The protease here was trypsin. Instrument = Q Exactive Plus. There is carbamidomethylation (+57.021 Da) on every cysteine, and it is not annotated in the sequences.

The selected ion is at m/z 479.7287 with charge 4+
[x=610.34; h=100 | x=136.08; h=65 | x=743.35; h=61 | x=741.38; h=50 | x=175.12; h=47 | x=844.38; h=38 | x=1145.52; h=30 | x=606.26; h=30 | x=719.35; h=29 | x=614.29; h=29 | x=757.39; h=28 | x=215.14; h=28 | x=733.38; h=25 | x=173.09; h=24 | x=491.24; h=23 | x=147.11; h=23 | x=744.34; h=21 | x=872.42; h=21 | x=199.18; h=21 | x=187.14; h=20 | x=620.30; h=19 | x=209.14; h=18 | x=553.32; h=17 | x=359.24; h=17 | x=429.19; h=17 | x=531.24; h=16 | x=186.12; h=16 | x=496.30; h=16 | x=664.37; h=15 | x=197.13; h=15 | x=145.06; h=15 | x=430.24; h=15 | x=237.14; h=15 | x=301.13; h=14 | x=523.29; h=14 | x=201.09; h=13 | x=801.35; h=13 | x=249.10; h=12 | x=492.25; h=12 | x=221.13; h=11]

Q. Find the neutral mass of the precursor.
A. 1914.886 Da = 4 × (m/z − 1.00728).

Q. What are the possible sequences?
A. SGVYQHVSGEMMGGHAIR
Probability: 99%

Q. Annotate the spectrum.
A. 136.08 immonium Y; 145.06 b2; 175.12 y1; 209.14 HV-28 internal; 237.14 HV internal; 359.24 y3; 429.19 YQH internal; 496.30 y4; 553.32 y5; 610.34 y6; 741.38 y7; 872.42 y8; 1145.52 y11

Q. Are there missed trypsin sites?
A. No, none.